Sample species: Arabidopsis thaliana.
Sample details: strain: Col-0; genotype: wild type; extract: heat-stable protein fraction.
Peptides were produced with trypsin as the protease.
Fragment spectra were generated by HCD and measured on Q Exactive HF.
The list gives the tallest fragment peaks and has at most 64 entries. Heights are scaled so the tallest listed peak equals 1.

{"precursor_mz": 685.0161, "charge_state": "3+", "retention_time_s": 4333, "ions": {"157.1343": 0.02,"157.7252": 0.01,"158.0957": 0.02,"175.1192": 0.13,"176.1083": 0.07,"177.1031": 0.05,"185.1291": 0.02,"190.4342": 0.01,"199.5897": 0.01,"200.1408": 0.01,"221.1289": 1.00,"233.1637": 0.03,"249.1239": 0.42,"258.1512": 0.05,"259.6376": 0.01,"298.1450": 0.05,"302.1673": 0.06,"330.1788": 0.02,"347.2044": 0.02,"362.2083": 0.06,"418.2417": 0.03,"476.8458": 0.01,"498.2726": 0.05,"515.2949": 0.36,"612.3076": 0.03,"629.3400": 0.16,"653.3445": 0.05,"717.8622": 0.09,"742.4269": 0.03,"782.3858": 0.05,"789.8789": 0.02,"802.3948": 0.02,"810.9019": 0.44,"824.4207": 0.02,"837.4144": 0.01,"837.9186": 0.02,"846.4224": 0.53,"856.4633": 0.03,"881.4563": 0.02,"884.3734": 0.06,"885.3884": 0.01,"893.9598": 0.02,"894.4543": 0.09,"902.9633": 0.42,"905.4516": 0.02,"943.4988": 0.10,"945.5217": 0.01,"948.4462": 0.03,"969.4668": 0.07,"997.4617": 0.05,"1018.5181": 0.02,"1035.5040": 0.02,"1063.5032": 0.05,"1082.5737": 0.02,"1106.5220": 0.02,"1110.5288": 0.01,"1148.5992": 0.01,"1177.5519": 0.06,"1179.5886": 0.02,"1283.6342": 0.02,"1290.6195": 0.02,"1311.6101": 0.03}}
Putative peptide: TFLAGEENLLSNLNPAATR with a sodium ion in place of a proton (+21.982 Da); the site is not settled (high, 90%)
Measured neutral mass: 2052.026 Da
Fragment annotation:
y1+	175.1192
y3+	347.2044
y4+	418.2417
y5+	515.2949
y5++	258.1512
y6+	629.3400
y7+	742.4269
y8+	856.4633
y9+	943.4988
y14++	782.3858
y15++	810.9019
y16++	846.4224
y17++	902.9633
b2+	249.1239
b3+	362.2083
b8+	884.3734
b9+	997.4617
b12+	1311.6101
y3-NH3+	330.1788
y5-NH3+	498.2726
y6-NH3+	612.3076
y15-NH3++	802.3948
y16-H2O++	837.4144
y17-H2O++	893.9598
y17-NH3++	894.4543
a2+	221.1289
a9+	969.4668
a12+	1283.6342
int LA-CO	157.1343
int LA	185.1291
y16-H2O++ iso1	837.9186